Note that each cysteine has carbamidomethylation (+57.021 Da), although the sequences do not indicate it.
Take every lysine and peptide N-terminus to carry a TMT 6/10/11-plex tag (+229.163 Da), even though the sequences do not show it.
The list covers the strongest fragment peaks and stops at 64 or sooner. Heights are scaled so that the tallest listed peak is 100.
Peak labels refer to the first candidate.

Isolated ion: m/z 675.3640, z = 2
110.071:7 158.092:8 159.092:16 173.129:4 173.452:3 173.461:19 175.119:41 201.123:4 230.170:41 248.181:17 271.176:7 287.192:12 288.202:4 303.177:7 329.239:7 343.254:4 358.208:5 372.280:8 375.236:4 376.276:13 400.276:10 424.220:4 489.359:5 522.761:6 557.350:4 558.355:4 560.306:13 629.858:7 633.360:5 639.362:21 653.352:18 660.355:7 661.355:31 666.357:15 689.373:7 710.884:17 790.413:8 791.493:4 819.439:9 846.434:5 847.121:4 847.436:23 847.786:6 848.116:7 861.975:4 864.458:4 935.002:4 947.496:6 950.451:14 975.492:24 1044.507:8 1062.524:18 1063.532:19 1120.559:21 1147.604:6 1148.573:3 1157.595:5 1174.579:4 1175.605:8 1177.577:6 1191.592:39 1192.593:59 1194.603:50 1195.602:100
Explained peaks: {"y1+": 175.119, "y2+": 288.202, "y3+": 375.236, "y5+": 689.373, "y6+": 790.413, "y7+": 950.451, "y8+": 1063.532, "b1+": 287.192, "b2+": 400.276, "b3+": 560.306, "b4+": 661.355, "b5+": 847.436, "b6+": 975.492, "b7+": 1062.524, "b8+": 1175.605, "y1-NH3+": 158.092, "y2-NH3+": 271.176, "y3-NH3+": 358.208, "b7-H2O+": 1044.507, "b8-H2O+": 1157.595, "a2+": 372.280, "a4+": 633.360, "a5+": 819.439, "a6+": 947.496, "p-H2O++": 666.357, "Imm-W": 159.092, "intact tag": 230.170}
Top candidate: GLCTWQSLR
Match probability: 99%
Molecular formula: C56[13C]4H97N16[15N]O16S
Mass error: +0.7 ppm
Explained intensity: 42%
Backbone bonds with an ion: 8 of 8
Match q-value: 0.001
Source protein: Metalloproteinase inhibitor 1 (TIMP1, P01033)
Species: Homo sapiens
Neutral mass: 1348.713 Da
Order not shown by the fragments: none

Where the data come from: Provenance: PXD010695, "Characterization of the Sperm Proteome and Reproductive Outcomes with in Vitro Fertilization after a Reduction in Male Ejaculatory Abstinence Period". The origin of the sample is Homo sapiens. The sample: material: sperm from semen; clinical group: normal. Enzyme used for proteolysis: trypsin. Spectra were acquired by HCD fragmentation; the instrument was Orbitrap Fusion.